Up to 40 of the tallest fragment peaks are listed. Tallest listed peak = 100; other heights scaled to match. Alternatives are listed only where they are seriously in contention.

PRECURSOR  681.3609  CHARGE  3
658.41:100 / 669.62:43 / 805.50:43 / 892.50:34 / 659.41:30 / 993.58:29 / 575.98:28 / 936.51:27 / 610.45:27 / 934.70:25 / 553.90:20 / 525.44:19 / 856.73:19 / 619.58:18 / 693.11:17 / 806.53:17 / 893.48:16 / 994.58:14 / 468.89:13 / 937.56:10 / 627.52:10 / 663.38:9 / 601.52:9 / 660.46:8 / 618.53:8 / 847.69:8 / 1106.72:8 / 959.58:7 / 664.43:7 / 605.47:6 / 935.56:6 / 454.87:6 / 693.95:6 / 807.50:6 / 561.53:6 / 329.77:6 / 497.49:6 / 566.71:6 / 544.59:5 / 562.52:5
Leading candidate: GVHNAMLGGVITSFPMVGVR
Certainty: 99%
Elemental formula: C90H148N26O24S2; Theoretical neutral mass: 2041.0601 Da; Error: +0.4 ppm; Matched intensity: 77%; Backbone bonds with an ion: 6 of 19; Neutral mass: 2041.061 Da
Annotation:
y6	658.41
y6 2+	329.77
y7	805.50
y8	892.50
y9	993.58
y9 2+	497.49
y10	1106.72
y10 2+	553.90
b10	936.51
b10 2+	468.89
b11 2+	525.44
b12 2+	575.98
b13 2+	619.58
b14 2+	693.11
b17 2+	856.73
b17-H2O 2+	847.69
b13-H2O 2+ or b6	610.45
b19 2+ or y18-H2O 2+	934.70
y6 M+1	659.41
y7 M+1	806.53
y8 M+1	893.48
b10 M+1	937.56
y9 M+1	994.58

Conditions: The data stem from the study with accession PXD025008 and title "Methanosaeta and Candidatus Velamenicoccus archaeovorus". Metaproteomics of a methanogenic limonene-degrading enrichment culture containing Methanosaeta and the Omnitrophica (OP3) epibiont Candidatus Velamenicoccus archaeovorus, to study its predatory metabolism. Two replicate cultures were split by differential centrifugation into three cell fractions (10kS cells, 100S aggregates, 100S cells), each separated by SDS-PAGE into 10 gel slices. Conditions of this sample: run type: fraction series; organism: Methanosaeta and Candidatus Velamenicoccus archaeovorus (enrichment culture); material: cells; medium: methanogenic medium with limonene as carbon source; extract: 10 000 S pellet (10kS cells); fraction: gel slice 04. Proteins were digested with trypsin. Mass spectrometer: LTQ Orbitrap Velos. Fragmentation method: CID. Fragment m/z values are accurate only to about 0.5.